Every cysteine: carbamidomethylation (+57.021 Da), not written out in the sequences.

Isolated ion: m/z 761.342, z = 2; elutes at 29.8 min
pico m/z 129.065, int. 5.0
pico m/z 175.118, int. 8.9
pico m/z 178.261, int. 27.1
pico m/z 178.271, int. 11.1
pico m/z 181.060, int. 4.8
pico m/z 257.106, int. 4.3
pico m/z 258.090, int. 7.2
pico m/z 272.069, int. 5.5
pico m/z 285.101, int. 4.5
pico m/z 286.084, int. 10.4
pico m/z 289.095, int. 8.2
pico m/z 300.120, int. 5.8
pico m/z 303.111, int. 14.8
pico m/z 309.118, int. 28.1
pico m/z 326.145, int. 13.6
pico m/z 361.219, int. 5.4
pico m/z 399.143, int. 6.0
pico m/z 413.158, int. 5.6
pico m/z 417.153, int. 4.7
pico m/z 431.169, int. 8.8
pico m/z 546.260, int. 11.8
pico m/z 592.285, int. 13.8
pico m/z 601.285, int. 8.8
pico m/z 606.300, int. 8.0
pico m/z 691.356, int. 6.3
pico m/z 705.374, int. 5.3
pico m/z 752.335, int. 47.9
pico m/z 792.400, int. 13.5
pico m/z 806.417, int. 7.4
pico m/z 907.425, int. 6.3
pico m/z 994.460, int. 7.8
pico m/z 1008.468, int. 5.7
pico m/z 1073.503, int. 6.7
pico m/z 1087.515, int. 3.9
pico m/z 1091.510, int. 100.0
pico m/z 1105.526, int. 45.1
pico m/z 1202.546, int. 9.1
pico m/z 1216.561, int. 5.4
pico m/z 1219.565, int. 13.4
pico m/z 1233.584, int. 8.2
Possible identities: no peptide assigned

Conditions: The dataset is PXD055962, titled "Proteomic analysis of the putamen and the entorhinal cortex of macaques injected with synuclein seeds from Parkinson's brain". The sample: organism: Papio (baboon). The protease here was trypsin. Mass spectrometer Orbitrap Fusion Lumos, fragmentation HCD.